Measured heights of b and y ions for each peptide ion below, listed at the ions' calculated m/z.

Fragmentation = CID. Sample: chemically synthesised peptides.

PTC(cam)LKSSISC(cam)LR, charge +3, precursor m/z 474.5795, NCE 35
175.119(6%)(y1) 199.108(9%)(b2) 224.620(1%)(y3^2+) 268.136(4%)(y4^2+) 288.203(27%)(y2) 324.679(5%)(y5^2+) 344.178(6%)(b6^2+) 359.138(12%)(b3) 368.195(2%)(y6^2+) 387.694(2%)(b7^2+)
411.711(4%)(y7^2+) 444.236(14%)(b8^2+) 448.234(15%)(y3) 472.222(1%)(b4) 487.752(1%)(b9^2+) 532.300(12%)(y9^2+) 535.266(78%)(y4) 567.768(8%)(b10^2+) 600.317(15%)(b5) 612.315(100%)(y10^2+)
624.310(2%)(b11^2+) 648.350(17%)(y5) 662.839(86%)(y11^2+) 687.349(3%)(b6) 735.382(12%)(y6) 774.381(3%)(b7) 822.414(16%)(y7) 887.466(1%)(b8) 950.509(2%)(y8) 1063.593(1%)(y9)
1134.528(1%)(b10)

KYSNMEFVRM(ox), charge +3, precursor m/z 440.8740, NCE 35
166.053(13%)(y1) 211.115(5%)(y3^2+) 247.124(2%)(b4^2+) 284.649(27%)(y4^2+) 292.166(4%)(b2) 312.644(8%)(b5^2+) 322.154(24%)(y2) 349.171(8%)(y5^2+) 377.165(86%)(b6^2+) 379.198(6%)(b3)
414.691(6%)(y6^2+) 421.223(64%)(y3) 471.712(3%)(y7^2+) 493.241(17%)(b4) 500.234(17%)(b8^2+) 515.228(6%)(y8^2+) 568.291(100%)(y4) 578.284(39%)(b9^2+) 596.760(17%)(y9^2+) 624.281(25%)(b5)
697.334(12%)(y5) 753.324(15%)(b6) 900.392(1%)(b7)

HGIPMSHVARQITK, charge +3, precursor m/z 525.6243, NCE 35
181.126(1%)(y3^2+) 195.088(14%)(b2) 203.116(1%)(b4^2+) 245.155(1%)(y4^2+) 248.160(5%)(y2) 308.172(17%)(b3) 312.152(2%)(b6^2+) 323.206(1%)(y5^2+) 361.245(1%)(y3) 380.682(24%)(b7^2+)
405.224(2%)(b4) 408.259(4%)(y7^2+) 430.216(13%)(b8^2+) 465.734(5%)(b9^2+) 476.788(23%)(y8^2+) 489.303(10%)(y4) 520.304(41%)(y9^2+) 536.265(3%)(b5) 543.785(1%)(b10^2+) 585.824(4%)(y10^2+)
607.814(10%)(b11^2+) 623.297(10%)(b6) 634.351(100%)(y11^2+) 645.404(5%)(y5) 664.356(17%)(b12^2+) 690.893(32%)(y12^2+) 714.880(25%)(b13^2+) 716.441(17%)(y6) 719.403(82%)(y13^2+) 760.356(3%)(b7)
815.510(9%)(y7) 859.424(1%)(b8) 930.461(1%)(b9) 952.569(2%)(y8) 1039.601(1%)(y9) 1086.562(1%)(b10) 1170.641(1%)(y10) 1267.694(1%)(y11)